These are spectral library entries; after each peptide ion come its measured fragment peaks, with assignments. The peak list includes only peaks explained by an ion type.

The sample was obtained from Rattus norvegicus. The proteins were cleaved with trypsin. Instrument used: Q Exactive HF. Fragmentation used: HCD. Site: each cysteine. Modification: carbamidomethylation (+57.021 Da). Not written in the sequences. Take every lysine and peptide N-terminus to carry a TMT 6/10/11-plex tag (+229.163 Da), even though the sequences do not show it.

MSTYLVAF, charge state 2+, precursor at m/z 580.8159
104.053 3 imm. M
120.081 31 imm. F
136.076 19 imm. Y
143.118 5 int VA-CO
166.087 56 y1
171.113 7 int VA
230.170 16 whole tag
237.124 31 y2
361.211 4 b1
448.245 4 b2
549.288 21 b3
684.359 10 a4
694.344 7 b4-H2O
712.355 84 b4
797.444 10 a5
825.439 100 b5
896.509 3 a6
924.511 16 b6
How sure: 0.99

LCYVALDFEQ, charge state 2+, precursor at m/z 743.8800
101.072 9 imm. Q
102.056 11 imm. E
120.081 98 imm. F
136.076 14 imm. Y
147.077 100 y1
157.134 5 int AL-CO
185.129 7 int AL
229.118 8 int LD
230.170 28 whole tag
235.107 22 int DF-CO
249.124 9 int FE-CO
258.109 51 y2-H2O
263.103 10 int DF
276.118 11 y2
277.119 16 int FE
300.156 16 int ALD
315.260 5 a1
343.255 15 b1
392.146 6 int DFE
423.185 5 y3
503.285 24 b2
638.354 8 a3
666.350 47 b3
737.419 10 a4
765.418 64 b4
836.455 76 b5
949.541 22 b6
1064.568 85 b7
1211.631 11 b8
1340.678 10 b9
How sure: 0.99